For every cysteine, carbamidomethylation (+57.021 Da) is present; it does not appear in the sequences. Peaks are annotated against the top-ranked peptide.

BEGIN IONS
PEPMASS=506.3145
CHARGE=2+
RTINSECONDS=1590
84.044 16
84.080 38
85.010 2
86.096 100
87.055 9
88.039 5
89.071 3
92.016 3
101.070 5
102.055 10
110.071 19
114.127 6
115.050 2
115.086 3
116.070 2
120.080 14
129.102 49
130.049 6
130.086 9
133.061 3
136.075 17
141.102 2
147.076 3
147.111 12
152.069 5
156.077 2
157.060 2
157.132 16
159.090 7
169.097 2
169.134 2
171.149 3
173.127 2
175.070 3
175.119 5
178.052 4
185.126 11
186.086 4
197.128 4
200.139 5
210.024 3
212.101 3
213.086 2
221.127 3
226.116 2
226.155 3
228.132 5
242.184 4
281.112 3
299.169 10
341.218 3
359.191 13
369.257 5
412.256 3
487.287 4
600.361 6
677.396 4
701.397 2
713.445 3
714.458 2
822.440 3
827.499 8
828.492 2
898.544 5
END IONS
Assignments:
- 147.111: y1
- 359.191: y3
- 487.287: y4
- 600.361: y5
- 713.445: y6
- 827.499: y7
- 898.544: y8
- 185.126: b2
- 299.169: b3
- 412.256: b4
- 129.102: y1-H2O
- 130.086: y1-NH3
- 157.132: a2
- 341.218: int(NLL)
- 84.080: Imm-K-NH3
- 86.096: Imm-L/I
- 87.055: Imm-N
- 88.039: Imm-D
Proposed peptides:
* IANLLKPDK [firm, 99%]
Elemental formula: C46H82N12O13 | Theoretical neutral mass: 1010.6124 Da | Error: +2.0 ppm | Bond coverage: 7 of 8 | Taxon: Mus musculus | Measured neutral mass: 1010.614 Da

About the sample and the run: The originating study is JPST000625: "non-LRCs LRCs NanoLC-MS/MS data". Taxonomy: Mus musculus. Sample conditions: material: neural progenitor cells (CD133+CD24–), lateral ganglionic eminence; genotype: Tet-on H2B-GFP transgenic; treatment: doxycycline pulse at E9.5; time: embryonic day 17.5. Cleavage enzyme: trypsin. Acquired on Q Exactive.